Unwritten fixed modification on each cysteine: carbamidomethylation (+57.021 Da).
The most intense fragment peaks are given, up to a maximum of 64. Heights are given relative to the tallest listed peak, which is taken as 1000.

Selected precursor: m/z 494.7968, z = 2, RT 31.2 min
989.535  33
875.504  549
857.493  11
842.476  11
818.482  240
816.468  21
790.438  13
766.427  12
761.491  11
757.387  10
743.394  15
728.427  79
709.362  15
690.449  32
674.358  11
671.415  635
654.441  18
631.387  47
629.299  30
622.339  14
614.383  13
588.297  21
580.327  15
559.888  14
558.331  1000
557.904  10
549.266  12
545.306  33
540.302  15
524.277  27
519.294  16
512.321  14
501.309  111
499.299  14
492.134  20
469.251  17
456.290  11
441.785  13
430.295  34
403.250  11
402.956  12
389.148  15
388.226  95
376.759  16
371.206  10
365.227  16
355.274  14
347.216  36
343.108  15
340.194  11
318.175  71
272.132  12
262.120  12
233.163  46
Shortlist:
  LGFIGIVNR (confident)
Formula: C46H77N13O11 | Monoisotopic mass: 987.5866 Da | Precursor error: -7.6 ppm | Cleavages seen: 6 of 8 | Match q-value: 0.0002 | Protein: dynamin GTPase (PDIGIT_LOCUS4544, A0A9W4U8X1) | Protein's organism: Periconia digitata | Precursor neutral mass: 987.579 Da
Interpreted peaks:
558.331,y5
671.415,y6
875.504,y8
818.482,y7
501.309,y4
388.226,y3
318.175,b3
272.132,y2-NH3
371.206,y3-NH3

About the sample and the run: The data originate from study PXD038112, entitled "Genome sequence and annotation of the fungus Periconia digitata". organism=Periconia digitata. Conditions of this sample: strain: Y3 (CNCM I-4278); material: mycelium. Proteolysis was carried out with trypsin. Measurements were performed with timsTOF Pro as the instrument.